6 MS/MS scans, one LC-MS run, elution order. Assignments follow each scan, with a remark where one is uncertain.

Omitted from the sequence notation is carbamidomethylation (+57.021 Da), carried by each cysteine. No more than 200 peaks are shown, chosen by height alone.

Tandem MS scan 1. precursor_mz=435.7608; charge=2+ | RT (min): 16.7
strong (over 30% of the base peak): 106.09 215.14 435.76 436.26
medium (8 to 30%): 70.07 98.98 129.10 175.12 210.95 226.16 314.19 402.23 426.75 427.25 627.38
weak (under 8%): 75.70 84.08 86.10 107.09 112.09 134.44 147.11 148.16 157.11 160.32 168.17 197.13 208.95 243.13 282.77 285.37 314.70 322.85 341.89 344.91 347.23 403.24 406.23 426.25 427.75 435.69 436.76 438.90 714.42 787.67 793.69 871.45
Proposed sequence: RPSKASPK - fair
Assigned peaks: 70.07 = immonium P, 84.08 = immonium K-NH3, 112.09 = immonium R-NH3, 129.10 = y_1-H2O, 147.11 = y_1, 226.16 = y_2-H2O, 402.23 = y_4, 403.24 = y_4 isotope, 426.75 = precursor-H2O++, 427.25 = precursor-NH3++, 435.76 = precursor++, 436.26 = precursor++ isotope, 436.76 = precursor++ 2nd isotope, 714.42 = y_7

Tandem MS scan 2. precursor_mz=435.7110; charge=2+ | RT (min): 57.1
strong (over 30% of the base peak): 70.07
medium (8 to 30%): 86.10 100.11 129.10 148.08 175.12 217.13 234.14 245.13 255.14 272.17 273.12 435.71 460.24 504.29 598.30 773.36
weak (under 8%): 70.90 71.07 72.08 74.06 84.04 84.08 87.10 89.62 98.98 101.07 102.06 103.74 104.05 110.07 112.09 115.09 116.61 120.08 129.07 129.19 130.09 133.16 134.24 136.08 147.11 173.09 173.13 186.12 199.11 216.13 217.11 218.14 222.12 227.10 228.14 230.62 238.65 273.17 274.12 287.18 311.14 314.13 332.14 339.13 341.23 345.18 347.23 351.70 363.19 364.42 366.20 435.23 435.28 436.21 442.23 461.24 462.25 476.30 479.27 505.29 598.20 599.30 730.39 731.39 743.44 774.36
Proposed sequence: unknown
A peptide near this m/z would explain some peaks: ARLYPELPESK (3+), giving 147.11 = y_1, 228.14 = b_2, 234.14 = y_2, 341.23 = b_3, 363.19 = y_3, 460.24 = y_4, 504.29 = b_4, 730.39 = b_6

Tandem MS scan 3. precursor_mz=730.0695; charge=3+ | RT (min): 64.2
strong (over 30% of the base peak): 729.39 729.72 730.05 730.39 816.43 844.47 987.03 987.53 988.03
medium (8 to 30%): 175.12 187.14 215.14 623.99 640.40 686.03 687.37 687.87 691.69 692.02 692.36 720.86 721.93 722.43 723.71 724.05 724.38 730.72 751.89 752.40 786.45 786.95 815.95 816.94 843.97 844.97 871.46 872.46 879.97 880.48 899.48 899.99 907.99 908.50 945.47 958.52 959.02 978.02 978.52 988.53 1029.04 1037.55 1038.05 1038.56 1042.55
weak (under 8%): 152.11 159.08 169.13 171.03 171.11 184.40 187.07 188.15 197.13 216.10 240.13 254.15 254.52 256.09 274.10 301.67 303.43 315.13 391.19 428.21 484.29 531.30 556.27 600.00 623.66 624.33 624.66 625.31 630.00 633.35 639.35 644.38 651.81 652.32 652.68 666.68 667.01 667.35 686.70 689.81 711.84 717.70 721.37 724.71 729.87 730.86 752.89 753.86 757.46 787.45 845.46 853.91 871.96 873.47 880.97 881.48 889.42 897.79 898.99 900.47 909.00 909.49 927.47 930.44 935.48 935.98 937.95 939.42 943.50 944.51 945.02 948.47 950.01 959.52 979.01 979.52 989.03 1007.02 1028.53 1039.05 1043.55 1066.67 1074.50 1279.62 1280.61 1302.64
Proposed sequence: unidentified

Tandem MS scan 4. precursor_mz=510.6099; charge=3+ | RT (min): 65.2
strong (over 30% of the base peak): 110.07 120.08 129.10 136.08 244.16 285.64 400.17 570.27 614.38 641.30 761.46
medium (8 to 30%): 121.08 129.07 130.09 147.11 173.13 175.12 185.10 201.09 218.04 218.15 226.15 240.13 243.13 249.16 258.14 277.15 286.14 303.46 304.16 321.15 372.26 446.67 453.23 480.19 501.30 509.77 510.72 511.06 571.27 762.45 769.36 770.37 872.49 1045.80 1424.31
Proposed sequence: no confident match

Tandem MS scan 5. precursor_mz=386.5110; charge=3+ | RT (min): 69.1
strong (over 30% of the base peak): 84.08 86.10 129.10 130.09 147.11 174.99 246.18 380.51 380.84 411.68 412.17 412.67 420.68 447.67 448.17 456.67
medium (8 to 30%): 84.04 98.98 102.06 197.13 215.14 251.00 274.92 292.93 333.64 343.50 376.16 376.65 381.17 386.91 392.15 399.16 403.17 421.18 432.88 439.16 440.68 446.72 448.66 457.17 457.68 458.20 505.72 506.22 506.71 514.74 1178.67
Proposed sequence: no reliable match

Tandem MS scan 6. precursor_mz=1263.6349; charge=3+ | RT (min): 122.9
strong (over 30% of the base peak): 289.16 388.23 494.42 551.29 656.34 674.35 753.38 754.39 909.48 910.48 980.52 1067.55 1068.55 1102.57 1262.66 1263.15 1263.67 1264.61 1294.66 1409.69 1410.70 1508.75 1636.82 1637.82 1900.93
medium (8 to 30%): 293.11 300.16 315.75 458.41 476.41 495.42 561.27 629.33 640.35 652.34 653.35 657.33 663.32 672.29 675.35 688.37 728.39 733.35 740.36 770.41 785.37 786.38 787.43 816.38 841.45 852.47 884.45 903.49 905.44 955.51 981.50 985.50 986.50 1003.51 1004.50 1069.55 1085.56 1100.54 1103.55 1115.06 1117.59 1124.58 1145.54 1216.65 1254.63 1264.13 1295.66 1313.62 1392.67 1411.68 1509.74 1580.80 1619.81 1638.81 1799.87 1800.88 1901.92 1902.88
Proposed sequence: unidentified

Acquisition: Sample: Bacillus atrophaeus ATCC 9372. Experimental condition: strain: ATCC 9372; material: spores; extract: SDS-PAGE single band, trypsin digest. The peptides result from digestion with trypsin. The peptides were measured on Q Exactive HF.